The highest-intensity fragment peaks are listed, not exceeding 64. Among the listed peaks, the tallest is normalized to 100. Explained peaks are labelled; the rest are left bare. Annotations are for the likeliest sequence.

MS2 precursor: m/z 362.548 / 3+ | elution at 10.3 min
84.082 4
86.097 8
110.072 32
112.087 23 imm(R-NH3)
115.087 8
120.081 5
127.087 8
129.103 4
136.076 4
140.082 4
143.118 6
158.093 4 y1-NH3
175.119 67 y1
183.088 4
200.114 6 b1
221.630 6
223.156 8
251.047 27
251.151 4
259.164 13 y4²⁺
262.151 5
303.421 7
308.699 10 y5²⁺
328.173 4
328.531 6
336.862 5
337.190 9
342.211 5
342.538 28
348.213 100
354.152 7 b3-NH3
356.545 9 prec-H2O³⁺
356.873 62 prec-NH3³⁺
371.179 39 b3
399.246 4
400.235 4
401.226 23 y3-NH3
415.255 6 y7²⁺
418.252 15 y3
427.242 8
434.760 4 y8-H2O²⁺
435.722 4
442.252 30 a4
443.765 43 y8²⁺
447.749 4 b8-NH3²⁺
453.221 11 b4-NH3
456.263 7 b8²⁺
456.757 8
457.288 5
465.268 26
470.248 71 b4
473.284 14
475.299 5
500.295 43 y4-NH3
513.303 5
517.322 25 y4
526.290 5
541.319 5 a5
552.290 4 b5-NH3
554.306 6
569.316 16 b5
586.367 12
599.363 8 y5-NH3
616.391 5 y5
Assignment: [Carbamyl]-RGNVVVSRR (confidence 90%)
Modified residues: carbamylation on the N-terminus
Molecular formula: C43H80N20O13
Calculated mass: 1084.6214 Da
Matched intensity: 58%
Bonds covered: 7 of 8
Neutral mass: 1084.622 Da
Order not fixed by the main ion series: S7-R8

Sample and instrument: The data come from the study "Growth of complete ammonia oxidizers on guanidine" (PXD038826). Sampled organism(s): Candidatus Nitrospira inopinata. The digest was prepared with trypsin. Instrument = Q Exactive HF; fragmentation = HCD.